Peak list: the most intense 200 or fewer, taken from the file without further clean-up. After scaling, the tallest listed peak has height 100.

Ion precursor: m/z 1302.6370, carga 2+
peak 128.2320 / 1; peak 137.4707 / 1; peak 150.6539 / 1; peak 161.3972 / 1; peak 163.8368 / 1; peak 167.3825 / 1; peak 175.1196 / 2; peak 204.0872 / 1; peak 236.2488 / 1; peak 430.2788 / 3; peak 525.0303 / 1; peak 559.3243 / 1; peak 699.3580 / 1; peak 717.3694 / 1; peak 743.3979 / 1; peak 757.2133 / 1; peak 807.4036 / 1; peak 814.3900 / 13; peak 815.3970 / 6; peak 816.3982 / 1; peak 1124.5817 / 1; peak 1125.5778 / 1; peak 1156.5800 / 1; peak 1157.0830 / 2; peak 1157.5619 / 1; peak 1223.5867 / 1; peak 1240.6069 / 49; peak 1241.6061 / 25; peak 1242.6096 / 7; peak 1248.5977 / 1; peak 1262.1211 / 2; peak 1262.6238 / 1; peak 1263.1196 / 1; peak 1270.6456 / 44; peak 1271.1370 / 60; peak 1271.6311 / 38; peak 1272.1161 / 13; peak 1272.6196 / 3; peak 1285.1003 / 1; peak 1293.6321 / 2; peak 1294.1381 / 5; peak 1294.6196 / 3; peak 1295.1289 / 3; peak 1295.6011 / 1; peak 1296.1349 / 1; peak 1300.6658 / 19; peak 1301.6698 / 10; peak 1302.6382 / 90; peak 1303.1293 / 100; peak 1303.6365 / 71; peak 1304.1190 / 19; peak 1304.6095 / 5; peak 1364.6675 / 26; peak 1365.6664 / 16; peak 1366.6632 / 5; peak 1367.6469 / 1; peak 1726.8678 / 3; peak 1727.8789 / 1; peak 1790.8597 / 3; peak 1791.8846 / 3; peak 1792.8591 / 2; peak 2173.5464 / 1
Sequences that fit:
1. YEIHRDPTLDPSLMEM[+15.9949]TEAALR (confidence 0.75)
2. YEIHRDPTLDPSLM[+15.9949]EMTEAALR (confidence 0.10)
From protein: Intestinal-type alkaline phosphatase (ALPI, P09923)
Protein positions: 295-316
Taxon: Homo sapiens
Neutral mass: 2603.259 Da
Annotation for the leading candidate: 175.1196 -> y1, 430.2788 -> y4, 559.3243 -> y5, 807.4036 -> y7, 1364.6675 -> y12, 1790.8597 -> y16, 1156.5800 -> y20(2+), 699.3580 -> b5, 814.3900 -> b6, 1125.5778 -> b9, 1240.6069 -> b10, 1300.6658 -> y12-64, 1124.5817 -> y20-64(2+), 1223.5867 -> b10-17, 1293.6321 -> prec-18(2+), 1294.1381 -> prec-17(2+), 1302.6382 -> prec(2+), 815.3970 -> b6 M+1, 816.3982 -> b6 M+2, 1157.0830 -> y20(2+) M+1, 1241.6061 -> b10 M+1, 1242.6096 -> b10 M+2, 1301.6698 -> y12-64 M+1, 1303.1293 -> prec(2+) M+1, 1303.6365 -> prec(2+) M+2, 1365.6664 -> y12 M+1, 1366.6632 -> y12 M+2

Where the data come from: The sample originates from Homo sapiens. Protease used: trypsin. Fragmentation was carried out by HCD.